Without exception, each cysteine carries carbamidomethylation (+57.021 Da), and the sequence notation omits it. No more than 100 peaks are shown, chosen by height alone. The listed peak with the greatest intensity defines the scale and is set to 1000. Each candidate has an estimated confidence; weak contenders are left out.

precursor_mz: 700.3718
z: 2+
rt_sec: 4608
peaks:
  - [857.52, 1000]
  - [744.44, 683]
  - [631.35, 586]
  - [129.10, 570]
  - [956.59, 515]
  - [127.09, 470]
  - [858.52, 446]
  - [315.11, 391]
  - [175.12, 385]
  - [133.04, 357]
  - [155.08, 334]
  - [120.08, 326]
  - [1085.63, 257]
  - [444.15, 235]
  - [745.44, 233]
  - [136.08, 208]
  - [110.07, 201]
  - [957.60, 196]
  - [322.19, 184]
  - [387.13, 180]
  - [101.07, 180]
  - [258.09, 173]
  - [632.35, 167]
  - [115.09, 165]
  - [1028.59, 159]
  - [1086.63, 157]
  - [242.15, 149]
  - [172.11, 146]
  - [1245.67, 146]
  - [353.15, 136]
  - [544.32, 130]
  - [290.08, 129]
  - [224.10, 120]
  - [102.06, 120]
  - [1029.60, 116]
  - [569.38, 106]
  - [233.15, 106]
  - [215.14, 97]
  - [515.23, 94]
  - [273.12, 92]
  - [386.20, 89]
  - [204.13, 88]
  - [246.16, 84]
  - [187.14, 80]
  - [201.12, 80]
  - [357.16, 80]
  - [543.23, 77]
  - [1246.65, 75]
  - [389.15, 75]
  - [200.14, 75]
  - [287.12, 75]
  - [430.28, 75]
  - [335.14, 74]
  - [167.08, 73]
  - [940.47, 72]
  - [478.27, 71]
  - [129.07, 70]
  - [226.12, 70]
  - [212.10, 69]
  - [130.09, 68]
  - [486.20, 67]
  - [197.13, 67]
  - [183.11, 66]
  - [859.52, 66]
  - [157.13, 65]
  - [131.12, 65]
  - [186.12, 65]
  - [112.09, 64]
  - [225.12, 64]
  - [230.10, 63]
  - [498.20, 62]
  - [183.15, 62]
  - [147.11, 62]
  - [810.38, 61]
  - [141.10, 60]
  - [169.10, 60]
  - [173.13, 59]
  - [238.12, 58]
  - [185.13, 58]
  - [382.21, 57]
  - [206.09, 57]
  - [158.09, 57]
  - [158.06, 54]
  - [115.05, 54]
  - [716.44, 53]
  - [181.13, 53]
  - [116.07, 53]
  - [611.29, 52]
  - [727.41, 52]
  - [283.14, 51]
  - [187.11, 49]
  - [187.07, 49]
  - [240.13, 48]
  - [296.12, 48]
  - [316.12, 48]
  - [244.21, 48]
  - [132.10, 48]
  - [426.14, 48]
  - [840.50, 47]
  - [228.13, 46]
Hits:
  GPCEVLLSNALAR	0.99
Modifications: only the fixed ones; Precursor error: +0.1 ppm; Share of listed intensity explained: 62%; From protein: Lysosomal alpha-mannosidase (MAN2B1, O00754); Taxon: Homo sapiens; Precursor neutral mass: 1398.729 Da; Order taken from the database: G1-P2, A10-L11
Peak identities:
| m/z | ion |
|---|---|
| 102.06 | immonium E |
| 112.09 | immonium R-NH3 |
| 127.09 | a2 |
| 133.04 | immonium C(cam) |
| 155.08 | b2 |
| 157.13 | AL-CO internal |
| 158.09 | y1-NH3 |
| 173.13 | LS-CO internal |
| 175.12 | y1 |
| 183.11 | LS-H2O internal |
| 185.13 | AL internal |
| 201.12 | LS internal |
| 230.10 | PC-CO internal |
| 246.16 | y2 |
| 258.09 | PC internal |
| 273.12 | SNA internal |
| 287.12 | a3 |
| 290.08 | CE internal |
| 315.11 | b3 |
| 316.12 | b3 M+1 |
| 386.20 | LSNA internal |
| 387.13 | PCE internal |
| 389.15 | CEV internal |
| 426.14 | b4-H2O |
| 430.28 | y4 |
| 444.15 | b4 |
| 486.20 | PCEV internal |
| 515.23 | a5 |
| 543.23 | b5 |
| 544.32 | y5 |
| 631.35 | y6 |
| 632.35 | y6 M+1 |
| 727.41 | y7-NH3 |
| 744.44 | y7 |
| 745.44 | y7 M+1 |
| 840.50 | y8-NH3 |
| 857.52 | y8 |
| 858.52 | y8 M+1 |
| 859.52 | y8 M+2 |
| 956.59 | y9 |
| 957.60 | y9 M+1 |
| 1085.63 | y10 |
| 1086.63 | y10 M+1 |
| 1245.67 | y11 |

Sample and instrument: Organism: Homo sapiens. HEPES/NP-40 lysis, reduction, alkylation, in-solution trypsin digestion, C18 desalting, SCX fractionation, Fe-IMAC phosphopeptide enrichment; EASY-nLC C18 nano-LC on a Q Exactive, positive-mode DDA top-10 HCD, 110 min gradient. Conditions of this sample: material: primary macrophages; treatment: uninfected; time: 6 h; extract: phosphopeptide enrichment (iron affinity); method: Q Exactive positive DDA top10 HCD, 110 min gradient. The experiment used HCD for fragmentation.